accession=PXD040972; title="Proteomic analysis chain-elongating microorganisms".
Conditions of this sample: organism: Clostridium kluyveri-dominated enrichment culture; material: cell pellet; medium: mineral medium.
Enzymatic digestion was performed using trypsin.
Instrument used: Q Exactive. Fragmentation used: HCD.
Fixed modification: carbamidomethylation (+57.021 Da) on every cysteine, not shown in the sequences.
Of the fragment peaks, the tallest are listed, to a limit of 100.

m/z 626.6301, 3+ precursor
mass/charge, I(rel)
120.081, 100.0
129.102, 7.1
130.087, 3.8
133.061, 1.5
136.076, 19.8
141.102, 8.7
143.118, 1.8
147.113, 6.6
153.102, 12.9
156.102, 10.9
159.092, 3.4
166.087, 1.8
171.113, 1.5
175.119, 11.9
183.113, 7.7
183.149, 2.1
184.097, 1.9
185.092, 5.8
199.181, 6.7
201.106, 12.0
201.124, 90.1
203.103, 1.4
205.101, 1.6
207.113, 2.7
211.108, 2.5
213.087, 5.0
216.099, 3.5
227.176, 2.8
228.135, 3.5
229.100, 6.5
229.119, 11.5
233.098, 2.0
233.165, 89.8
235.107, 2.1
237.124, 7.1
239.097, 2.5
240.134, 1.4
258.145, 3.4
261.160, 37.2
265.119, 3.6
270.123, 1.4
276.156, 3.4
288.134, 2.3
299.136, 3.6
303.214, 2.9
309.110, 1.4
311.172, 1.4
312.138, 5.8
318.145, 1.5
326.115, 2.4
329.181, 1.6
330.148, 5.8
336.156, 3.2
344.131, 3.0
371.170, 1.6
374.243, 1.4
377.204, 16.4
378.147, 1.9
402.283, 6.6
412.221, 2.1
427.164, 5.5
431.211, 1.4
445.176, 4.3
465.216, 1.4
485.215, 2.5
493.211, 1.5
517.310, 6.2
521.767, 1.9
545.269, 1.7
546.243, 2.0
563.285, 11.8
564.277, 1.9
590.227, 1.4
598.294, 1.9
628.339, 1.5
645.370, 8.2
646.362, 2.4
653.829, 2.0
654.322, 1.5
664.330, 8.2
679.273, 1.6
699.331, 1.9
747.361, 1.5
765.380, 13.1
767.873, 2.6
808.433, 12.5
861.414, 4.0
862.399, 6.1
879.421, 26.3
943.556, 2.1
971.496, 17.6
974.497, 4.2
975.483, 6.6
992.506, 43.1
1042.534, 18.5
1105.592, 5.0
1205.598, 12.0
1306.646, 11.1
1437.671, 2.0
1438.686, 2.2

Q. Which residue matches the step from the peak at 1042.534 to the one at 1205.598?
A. Gap of 163.064 observed, consistent with residue mass 163.063 for tyrosine (Y).

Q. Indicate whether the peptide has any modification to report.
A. No modification to report.

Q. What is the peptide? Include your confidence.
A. DIDPMTYAYYQDVKR 99%

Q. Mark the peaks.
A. 136.076 (imm Y), 175.119 (y1), 201.124 (a2), 211.108 (b2-H2O), 229.119 (b2), 303.214 (y2), 312.138 (int. PMT-H2O), 318.145 (int. TYA-H2O), 330.148 (int. PMT), 336.156 (int. TYA), 402.283 (y3), 445.176 (int. DPMT), 493.211 (int. PMTY), 517.310 (y4), 521.767 (y8^2+), 628.339 (y5-NH3), 645.370 (y5), 653.829 (y10^2+), 767.873 (y12^2+), 808.433 (y6), 971.496 (y7), 1042.534 (y8), 1205.598 (y9), 1306.646 (y10)

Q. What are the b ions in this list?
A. b2.

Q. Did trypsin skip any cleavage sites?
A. After K14; 1 in total.

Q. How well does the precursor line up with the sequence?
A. The calculated value is m/z 626.6295, and the resulting error is +1.0 ppm.